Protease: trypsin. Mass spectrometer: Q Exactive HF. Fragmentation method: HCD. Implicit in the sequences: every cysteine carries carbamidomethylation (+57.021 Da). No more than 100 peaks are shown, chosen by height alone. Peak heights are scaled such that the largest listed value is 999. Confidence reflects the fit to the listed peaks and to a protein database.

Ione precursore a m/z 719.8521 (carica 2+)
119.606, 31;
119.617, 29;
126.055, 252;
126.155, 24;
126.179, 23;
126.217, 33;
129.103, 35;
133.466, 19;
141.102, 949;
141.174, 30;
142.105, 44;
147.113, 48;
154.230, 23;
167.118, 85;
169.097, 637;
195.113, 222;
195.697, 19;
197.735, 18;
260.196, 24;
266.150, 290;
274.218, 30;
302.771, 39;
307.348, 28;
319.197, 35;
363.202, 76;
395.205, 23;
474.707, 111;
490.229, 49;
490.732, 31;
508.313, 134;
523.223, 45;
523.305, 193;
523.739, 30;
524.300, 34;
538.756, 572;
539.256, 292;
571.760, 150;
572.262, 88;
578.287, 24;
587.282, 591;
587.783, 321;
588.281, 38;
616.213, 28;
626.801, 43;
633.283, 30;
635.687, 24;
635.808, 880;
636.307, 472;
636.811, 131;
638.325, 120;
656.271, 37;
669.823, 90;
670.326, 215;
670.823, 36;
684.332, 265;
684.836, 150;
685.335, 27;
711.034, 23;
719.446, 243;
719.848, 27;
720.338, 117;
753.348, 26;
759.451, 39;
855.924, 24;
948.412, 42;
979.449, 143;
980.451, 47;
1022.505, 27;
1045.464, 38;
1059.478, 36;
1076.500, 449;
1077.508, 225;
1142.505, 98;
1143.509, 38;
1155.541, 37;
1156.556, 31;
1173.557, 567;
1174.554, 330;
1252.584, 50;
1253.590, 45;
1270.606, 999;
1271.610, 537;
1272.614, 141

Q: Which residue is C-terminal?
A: That is lysine (K).

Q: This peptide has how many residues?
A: Residue count: 13.

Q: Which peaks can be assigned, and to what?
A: y1 (147.113), y4 (523.305), y5 (638.325), y6 (753.348), y8 (979.449), y8++ (490.229), y9 (1076.500), y9++ (538.756), y10 (1173.557), y10++ (587.282), y11 (1270.606), y11++ (635.808), y12++ (684.332), b2 (169.097), b3 (266.150), b4 (363.202), y1-H2O (129.103), y9-NH3 (1059.478), y10-H2O (1155.541), y11-H2O (1252.584), y11-H2O++ (626.801), a2 (141.102), parent++ (719.848), internal-PP-CO (167.118), internal-PP (195.113), a2 isotope (142.105), y8++ isotope (490.732), y9++ isotope (539.256), y10++ isotope (587.783), y10++ 2nd isotope (588.281), y11++ isotope (636.307), y11++ 2nd isotope (636.811), y12++ isotope (684.836), y12++ 2nd isotope (685.335), y8 isotope (980.451), y9 isotope (1077.508), y10 isotope (1174.554), y11-H2O isotope (1253.590), y11 isotope (1271.610), y11 2nd isotope (1272.614)

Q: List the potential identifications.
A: {"APPPPPEDDGYRK": "confident"}

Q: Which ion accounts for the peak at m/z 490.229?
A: The peak at m/z 490.229 is y8++: the last 8 residues (PEDDGYRK), charge 2+.

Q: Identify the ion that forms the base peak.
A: The signal at m/z 1270.606 corresponds to y11, namely the last 11 residues (PPPPEDDGYRK), charge 1+.